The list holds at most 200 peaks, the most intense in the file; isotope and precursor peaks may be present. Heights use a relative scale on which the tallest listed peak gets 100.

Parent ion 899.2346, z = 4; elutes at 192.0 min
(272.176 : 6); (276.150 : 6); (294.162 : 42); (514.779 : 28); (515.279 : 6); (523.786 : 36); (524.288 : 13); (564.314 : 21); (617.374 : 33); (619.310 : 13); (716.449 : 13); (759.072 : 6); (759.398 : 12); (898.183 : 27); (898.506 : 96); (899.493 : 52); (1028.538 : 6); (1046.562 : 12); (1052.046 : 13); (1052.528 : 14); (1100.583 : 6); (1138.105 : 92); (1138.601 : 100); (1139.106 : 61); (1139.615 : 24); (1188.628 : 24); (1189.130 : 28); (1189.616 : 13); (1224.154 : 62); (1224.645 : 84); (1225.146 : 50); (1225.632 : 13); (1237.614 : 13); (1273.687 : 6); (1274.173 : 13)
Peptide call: HGVPLIVDNTVATPVLC[+57.0215]RPFEHGADIVVHSLTK as its M+2 isotope, probability 40%; HGVPLIVDNTVATPILC[+57.0215]RPFEHGADVVVHSLTK as its M+2 isotope, probability 15%
The fragments do not clearly separate these candidates.
Fragment annotation under the best match: 276.15 is b3-H2O, 294.16 is b3, 514.78 is b10-H2O^2+, 515.28 is b10-H2O^2+ 13C, 523.79 is b10^2+, 524.29 is b10^2+ 13C, 564.31 is b11-H2O^2+, 617.37 is b6, 716.45 is b7, 759.07 is y20^3+, 1028.54 is b10-H2O, 1046.56 is b10, 1138.11 is y20^2+, 1138.60 is y20^2+ 13C, 1139.11 is y20^2+ 13C2, 1139.62 is y20^2+ 13C3, 1188.63 is y21^2+, 1189.13 is y21^2+ 13C, 1224.15 is y22^2+, 1224.65 is y22^2+ 13C, 1225.15 is y22^2+ 13C2, 1273.69 is y23^2+

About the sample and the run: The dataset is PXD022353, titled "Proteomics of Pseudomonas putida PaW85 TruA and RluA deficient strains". Origin (species): Pseudomonas putida KT2440. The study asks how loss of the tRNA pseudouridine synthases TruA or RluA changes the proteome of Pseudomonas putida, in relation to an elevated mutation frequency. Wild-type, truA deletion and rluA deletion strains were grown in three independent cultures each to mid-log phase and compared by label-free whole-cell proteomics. The sample: strain: PaW85 (KT2440 isogenic); material: whole cells; genotype: truA deletion; medium: M9 glucose + casamino acids; time: mid-log phase. Proteolysis: trypsin. MS/MS acquired on LTQ Orbitrap XL.